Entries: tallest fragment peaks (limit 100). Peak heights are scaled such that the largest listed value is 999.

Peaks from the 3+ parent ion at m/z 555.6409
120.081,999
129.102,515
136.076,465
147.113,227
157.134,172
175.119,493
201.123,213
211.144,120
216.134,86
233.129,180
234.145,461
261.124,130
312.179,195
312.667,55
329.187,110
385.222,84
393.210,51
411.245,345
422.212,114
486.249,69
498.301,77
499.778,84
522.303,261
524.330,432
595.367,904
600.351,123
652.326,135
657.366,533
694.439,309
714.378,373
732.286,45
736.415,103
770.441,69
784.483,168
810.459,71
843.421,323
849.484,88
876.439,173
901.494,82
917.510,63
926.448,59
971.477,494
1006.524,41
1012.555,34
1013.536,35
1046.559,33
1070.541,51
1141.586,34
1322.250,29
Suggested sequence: DLRLTDEQVALVHR (prob. 0.99)
Chemical formula: C71H121N23O23
Theoretical neutral mass: 1663.9006 Da
Explained intensity: 44%
Bonds covered: 10 of 13
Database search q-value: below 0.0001
Organism: Mus musculus
Neutral mass: 1663.901 Da
Order not shown by the fragments: D1-R3, T5-D6
What each peak is:
175.119 → y1
201.123 → a2
312.179 → y2
385.222 → b3
411.245 → y3
422.212 → b7++
486.249 → b8++
498.301 → b4
524.330 → y4
595.367 → y5
694.439 → y6
714.378 → b6
843.421 → b7
971.477 → b8
1070.541 → b9
1141.586 → b10

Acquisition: Derived from Mus musculus. The protein sample was treated with trypsin for digestion. The peptide ions were fragmented by HCD; the mass spectrometer was Q Exactive HF-X.